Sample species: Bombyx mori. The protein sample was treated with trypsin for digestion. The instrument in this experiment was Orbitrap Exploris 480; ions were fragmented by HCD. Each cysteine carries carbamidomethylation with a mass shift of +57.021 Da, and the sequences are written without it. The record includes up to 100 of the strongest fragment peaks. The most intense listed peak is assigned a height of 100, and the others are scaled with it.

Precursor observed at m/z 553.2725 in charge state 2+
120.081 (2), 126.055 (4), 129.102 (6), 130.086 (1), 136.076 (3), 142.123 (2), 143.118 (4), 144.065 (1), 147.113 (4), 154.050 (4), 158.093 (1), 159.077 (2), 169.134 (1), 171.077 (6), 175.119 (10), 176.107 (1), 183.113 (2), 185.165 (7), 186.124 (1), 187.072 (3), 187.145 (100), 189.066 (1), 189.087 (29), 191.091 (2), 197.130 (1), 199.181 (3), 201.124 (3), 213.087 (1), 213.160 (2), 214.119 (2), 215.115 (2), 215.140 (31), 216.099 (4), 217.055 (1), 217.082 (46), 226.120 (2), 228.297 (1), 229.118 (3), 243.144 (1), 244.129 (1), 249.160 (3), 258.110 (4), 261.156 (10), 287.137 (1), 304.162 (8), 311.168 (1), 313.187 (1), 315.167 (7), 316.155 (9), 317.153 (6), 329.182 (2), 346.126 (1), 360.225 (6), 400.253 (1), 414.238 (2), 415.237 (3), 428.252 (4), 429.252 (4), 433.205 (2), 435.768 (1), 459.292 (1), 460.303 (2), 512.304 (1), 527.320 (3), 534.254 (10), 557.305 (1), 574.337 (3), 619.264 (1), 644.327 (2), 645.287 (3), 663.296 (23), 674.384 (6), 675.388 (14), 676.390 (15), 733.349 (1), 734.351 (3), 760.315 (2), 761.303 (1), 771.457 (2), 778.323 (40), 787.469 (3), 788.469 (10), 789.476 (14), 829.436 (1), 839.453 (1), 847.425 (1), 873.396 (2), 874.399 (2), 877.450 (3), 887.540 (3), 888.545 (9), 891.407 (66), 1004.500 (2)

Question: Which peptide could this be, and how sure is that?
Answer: TLLDETEER
Estimated confidence: 0.99

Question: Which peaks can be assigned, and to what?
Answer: 158.093 y1-NH3 | 175.119 y1 | 187.145 a2 | 197.130 b2-H2O | 201.124 int(LD-CO) | 215.140 b2 | 229.118 int(LD) | 287.137 y2-NH3 | 304.162 y2 | 346.126 int(DET) | 433.205 y3 | 534.254 y4 | 645.287 y5-H2O | 663.296 y5 | 760.315 y6-H2O | 761.303 y6-NH3 | 778.323 y6 | 873.396 y7-H2O | 874.399 y7-H2O 13C | 891.407 y7 | 1004.500 y8
Looks chimeric with: SEVITNVVNK (2+), giving 147.113 y1 | 217.082 b2 | 261.156 y2 | 360.225 y3 | 459.292 y4 | 644.327 b6 | 674.384 y6 | 787.469 y7